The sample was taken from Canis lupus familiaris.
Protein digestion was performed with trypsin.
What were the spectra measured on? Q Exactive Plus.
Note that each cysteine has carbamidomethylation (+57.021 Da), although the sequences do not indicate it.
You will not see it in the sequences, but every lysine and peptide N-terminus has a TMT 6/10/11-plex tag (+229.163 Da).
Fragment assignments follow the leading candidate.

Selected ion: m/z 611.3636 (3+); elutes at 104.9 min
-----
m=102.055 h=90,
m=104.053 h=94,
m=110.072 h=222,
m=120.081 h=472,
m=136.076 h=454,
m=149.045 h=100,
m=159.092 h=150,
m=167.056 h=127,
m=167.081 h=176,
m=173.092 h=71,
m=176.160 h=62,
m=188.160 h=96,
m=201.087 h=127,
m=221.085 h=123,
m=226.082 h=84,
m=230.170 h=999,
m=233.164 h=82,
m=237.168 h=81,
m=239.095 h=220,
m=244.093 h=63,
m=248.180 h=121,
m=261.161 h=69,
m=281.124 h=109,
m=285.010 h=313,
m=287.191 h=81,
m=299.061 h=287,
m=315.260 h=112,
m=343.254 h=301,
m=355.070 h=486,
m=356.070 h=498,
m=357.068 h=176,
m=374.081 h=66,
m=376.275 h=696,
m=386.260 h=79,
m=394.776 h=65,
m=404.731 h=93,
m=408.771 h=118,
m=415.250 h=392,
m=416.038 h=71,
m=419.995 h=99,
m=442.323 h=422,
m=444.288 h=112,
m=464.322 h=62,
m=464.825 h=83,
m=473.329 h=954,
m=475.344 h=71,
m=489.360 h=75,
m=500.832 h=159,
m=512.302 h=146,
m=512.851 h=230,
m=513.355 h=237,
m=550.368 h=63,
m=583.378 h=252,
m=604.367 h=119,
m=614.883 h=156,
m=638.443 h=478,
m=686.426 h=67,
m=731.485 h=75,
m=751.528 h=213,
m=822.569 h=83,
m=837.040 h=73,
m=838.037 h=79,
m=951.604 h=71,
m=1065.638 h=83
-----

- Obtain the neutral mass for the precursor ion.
  1831.069 Da, calculated as (m/z − 1.00728) × 3.

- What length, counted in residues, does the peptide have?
  12 amino acid residues.

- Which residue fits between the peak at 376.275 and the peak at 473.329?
  The observed gap, 97.054, agrees with the residue mass of proline (P), 97.053.

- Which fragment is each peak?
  [(230.170, "cleaved tag"), (473.329, "y2"), (376.275, "y1"), (638.443, "b4"), (136.076, "imm Y"), (442.323, "b2"), (343.254, "b1"), (751.528, "b5"), (604.367, "y3"), (315.260, "a1"), (104.053, "imm M"), (102.055, "imm E"), (822.569, "b6"), (237.168, "y2 2+"), (951.604, "b7")]

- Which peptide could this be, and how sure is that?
  LVPVLAENYMPK
Confidence in the match: 0.99

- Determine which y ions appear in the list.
  y1, y2 and y3.

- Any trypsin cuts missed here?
  There are none.

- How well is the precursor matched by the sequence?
  Using the theoretical m/z of 611.3634, one obtains an error of +0.4 ppm.

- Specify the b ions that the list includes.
  b1, b2, b4, b5, b6 and b7.